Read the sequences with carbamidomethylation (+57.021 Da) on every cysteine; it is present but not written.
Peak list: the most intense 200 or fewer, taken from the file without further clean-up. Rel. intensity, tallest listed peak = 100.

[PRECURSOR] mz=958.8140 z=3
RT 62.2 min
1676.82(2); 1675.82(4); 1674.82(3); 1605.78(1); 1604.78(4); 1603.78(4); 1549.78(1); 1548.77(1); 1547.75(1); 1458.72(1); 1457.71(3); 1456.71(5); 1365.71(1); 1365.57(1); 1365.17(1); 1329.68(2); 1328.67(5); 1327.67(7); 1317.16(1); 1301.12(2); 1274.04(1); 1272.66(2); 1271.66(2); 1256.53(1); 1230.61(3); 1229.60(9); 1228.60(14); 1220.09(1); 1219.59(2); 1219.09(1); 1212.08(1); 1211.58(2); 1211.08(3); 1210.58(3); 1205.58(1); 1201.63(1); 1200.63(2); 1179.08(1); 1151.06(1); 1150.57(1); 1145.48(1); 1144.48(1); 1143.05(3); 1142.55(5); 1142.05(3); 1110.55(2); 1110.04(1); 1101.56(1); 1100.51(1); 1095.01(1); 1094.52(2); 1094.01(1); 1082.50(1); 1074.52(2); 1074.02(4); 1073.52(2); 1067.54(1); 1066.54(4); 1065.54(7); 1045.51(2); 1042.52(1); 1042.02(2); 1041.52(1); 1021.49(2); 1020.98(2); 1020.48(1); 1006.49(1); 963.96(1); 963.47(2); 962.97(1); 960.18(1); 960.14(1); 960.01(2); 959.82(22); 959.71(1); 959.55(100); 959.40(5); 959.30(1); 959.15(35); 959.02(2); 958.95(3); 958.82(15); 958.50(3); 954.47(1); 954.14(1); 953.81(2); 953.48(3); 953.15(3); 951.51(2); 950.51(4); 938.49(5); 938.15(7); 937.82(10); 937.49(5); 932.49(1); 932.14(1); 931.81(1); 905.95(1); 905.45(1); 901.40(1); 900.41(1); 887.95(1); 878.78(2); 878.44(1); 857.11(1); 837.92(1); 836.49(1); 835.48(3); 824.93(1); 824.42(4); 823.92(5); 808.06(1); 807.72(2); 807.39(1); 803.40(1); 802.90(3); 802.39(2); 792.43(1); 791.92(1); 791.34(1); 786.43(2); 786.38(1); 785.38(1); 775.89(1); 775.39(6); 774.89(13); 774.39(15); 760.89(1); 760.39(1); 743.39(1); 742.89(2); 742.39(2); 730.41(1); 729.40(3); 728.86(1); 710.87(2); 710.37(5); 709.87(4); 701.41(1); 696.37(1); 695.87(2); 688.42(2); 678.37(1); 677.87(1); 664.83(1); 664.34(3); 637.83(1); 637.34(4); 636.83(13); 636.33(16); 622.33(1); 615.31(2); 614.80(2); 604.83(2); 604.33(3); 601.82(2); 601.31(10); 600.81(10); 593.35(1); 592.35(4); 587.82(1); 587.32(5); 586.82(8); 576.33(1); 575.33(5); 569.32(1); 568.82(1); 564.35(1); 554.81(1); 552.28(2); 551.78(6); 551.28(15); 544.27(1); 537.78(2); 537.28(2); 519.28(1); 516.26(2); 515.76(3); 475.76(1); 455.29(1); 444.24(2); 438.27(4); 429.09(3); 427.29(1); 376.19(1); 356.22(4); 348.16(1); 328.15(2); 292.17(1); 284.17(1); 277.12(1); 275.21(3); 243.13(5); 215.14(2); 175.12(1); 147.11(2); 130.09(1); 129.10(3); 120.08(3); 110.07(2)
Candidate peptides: {"LELVHHGPM[+15.9949]AVAFEVYDDFLHYKK": "99%"}
Intensity explained: 65%; Protein match: Dipeptidyl peptidase 1 (CTSC, P53634); Position in protein: 362-385; Organism: Homo sapiens
Ion assignments: 110.07 -> imm H, 120.08 -> imm F, 129.10 -> y1-18, 130.09 -> y1-17, 147.11 -> y1, 215.14 -> a2, 243.13 -> b2, 275.21 -> y2, 277.12 -> internal-FE, 292.17 -> internal-YK, 348.16 -> internal-AFE, 356.22 -> b3, 376.19 -> internal-FEV, 427.29 -> a4, 438.27 -> y3, 455.29 -> b4, 475.76 -> y7^2, 515.76 -> b9^2, 516.26 -> b9^2 isotope, 551.28 -> b10^2, 551.78 -> b10^2 isotope, 552.28 -> b10^2 2nd isotope, 564.35 -> a5, 575.33 -> y4, 576.33 -> y4 isotope, 592.35 -> b5, 593.35 -> b5 isotope, 600.81 -> b11^2, 601.31 -> b11^2 isotope, 601.82 -> b11^2 2nd isotope, 614.80 -> y9^2, 615.31 -> y9^2 isotope, 636.33 -> b12^2, 636.83 -> b12^2 isotope, 637.34 -> b12^2 2nd isotope, 637.83 -> b12^2 3rd isotope, 664.34 -> y10^2, 688.42 -> y5, 701.41 -> a6, 709.87 -> b13^2, 710.37 -> b13^2 isotope, 710.87 -> b13^2 2nd isotope, 728.86 -> y11^2, 729.40 -> b6, 730.41 -> b6 isotope, 774.39 -> b14^2, 774.89 -> b14^2 isotope, 775.39 -> b14^2 2nd isotope, 775.89 -> b14^2 3rd isotope, 786.43 -> b7, 802.39 -> y12^2, 802.90 -> y12^2 isotope, 803.40 -> y12^2 2nd isotope, 823.92 -> b15^2, 824.42 -> b15^2 isotope, 824.93 -> b15^2 2nd isotope, 835.48 -> y6, 836.49 -> y6 isotope, 837.92 -> y13^2, 878.44 -> y14-18^2, 905.45 -> b16^2, 905.95 -> b16^2 isotope, 937.49 -> prec-64^3, 937.82 -> prec-64^3 isotope, 938.15 -> prec-64^3 2nd isotope, 938.49 -> prec-64^3 3rd isotope, 950.51 -> y7, 951.51 -> y7 isotope, 953.15 -> prec-17^3, 953.48 -> prec-17^3 isotope, 953.81 -> prec-17^3 2nd isotope, 958.82 -> prec^3, 959.15 -> prec^3 isotope, 962.97 -> b17^2, 963.47 -> b17^2 isotope, 963.96 -> b17^2 2nd isotope, 1020.48 -> b18^2, 1020.98 -> b18^2 isotope, 1021.49 -> b18^2 2nd isotope, 1041.52 -> y18-64^2, 1042.02 -> y18-64^2 isotope, 1042.52 -> y18-64^2 2nd isotope, 1065.54 -> y8, 1066.54 -> y8 isotope, 1067.54 -> y8 2nd isotope, 1073.52 -> y18^2, 1074.02 -> y18^2 isotope, 1074.52 -> y18^2 2nd isotope, 1094.01 -> b19^2, 1094.52 -> b19^2 isotope, 1095.01 -> b19^2 2nd isotope, 1142.05 -> y19^2, 1142.55 -> y19^2 isotope, 1143.05 -> y19^2 2nd isotope, 1200.63 -> b11, 1201.63 -> b11 isotope, 1210.58 -> y20^2, 1211.08 -> y20^2 isotope, 1211.58 -> y20^2 2nd isotope, 1212.08 -> y20^2 3rd isotope, 1219.09 -> b21^2, 1219.59 -> b21^2 isotope, 1220.09 -> b21^2 2nd isotope, 1228.60 -> y9, 1229.60 -> y9 isotope, 1230.61 -> y9 2nd isotope, 1271.66 -> b12, 1272.66 -> b12 isotope, 1327.67 -> y10, 1328.67 -> y10 isotope, 1329.68 -> y10 2nd isotope, 1456.71 -> y11, 1457.71 -> y11 isotope, 1458.72 -> y11 2nd isotope, 1603.78 -> y12, 1604.78 -> y12 isotope, 1605.78 -> y12 2nd isotope, 1674.82 -> y13, 1675.82 -> y13 isotope, 1676.82 -> y13 2nd isotope

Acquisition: The sample was obtained from Homo sapiens. Conditions of this sample: clinical group: histologically normal; time: fetal; material: testis; extract: SDS-PAGE gel protein fractionation; method: gel fractionation, LTQ Orbitrap Velos; fraction: 21. The proteins were cleaved with trypsin. Fragmentation mode: HCD.